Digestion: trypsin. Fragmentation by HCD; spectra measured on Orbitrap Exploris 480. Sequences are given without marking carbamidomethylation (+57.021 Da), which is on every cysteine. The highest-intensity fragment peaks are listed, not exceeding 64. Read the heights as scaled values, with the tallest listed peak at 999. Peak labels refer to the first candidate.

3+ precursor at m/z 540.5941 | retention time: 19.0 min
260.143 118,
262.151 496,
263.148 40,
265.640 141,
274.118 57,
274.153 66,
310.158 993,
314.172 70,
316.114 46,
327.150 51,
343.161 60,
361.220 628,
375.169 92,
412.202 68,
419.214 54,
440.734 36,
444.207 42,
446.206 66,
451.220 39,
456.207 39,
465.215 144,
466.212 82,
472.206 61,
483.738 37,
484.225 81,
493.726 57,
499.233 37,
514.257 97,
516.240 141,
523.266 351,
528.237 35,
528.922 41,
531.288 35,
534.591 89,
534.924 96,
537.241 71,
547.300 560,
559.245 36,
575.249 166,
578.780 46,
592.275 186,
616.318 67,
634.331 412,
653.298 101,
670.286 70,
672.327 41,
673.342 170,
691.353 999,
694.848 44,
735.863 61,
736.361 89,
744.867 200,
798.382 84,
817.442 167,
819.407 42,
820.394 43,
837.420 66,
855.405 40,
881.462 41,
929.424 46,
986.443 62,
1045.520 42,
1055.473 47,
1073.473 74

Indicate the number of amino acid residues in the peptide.
The peptide is 12 residues long.

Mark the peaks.
262.151: y2 +SR | 361.220: y3 +V | 547.300: y4 +W | 274.153: y4²⁺ | 634.331: y5 +S | 691.353: y6 +G | 1045.520: y7 +K[Biotin] | 523.266: y7²⁺ | 744.867: y11²⁺ | 260.143: b2 +MK | 375.169: b3 +D | 446.206: b4 +A | 575.249: b5 +E | 929.424: b6 +K[Biotin] | 465.215: b6²⁺ | 986.443: b7 +G | 493.726: b7²⁺ | 1073.473: b8 +S | 537.241: b8²⁺ | 265.640: y4-NH3²⁺ | 616.318: y5-H2O | 673.342: y6-H2O | 514.257: y7-H2O²⁺ | 578.780: y8-H2O²⁺ | 735.863: y11-H2O²⁺ | 456.207: b6-H2O²⁺ | 1055.473: b8-H2O | 528.237: b8-H2O²⁺ | 534.591: parent-H2O³⁺ | 274.118: int SW | 316.114: int DAE | 412.202: int K[Biotin]G | 444.207: int KDAE | 466.212: int EK[Biotin]-H2O | 484.225: int EK[Biotin] | 499.233: int K[Biotin]GS | 670.286: int DAEK[Biotin] | 534.924: parent-H2O³⁺ 13C | 736.361: y11-H2O²⁺ 13C

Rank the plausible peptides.
MKDAEK[Biotin]GSWVSR
Est. probability: 90%

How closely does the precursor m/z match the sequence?
The mass error is +0.5 ppm, as the calculated m/z is 540.5938.

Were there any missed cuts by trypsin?
1: after K2.

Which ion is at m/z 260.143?
m/z 260.143 is labelled b2, which refers to the first 2 residues (MK), charge 1+.

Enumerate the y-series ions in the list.
y2, y3, y4, y5, y6, y7 and y11.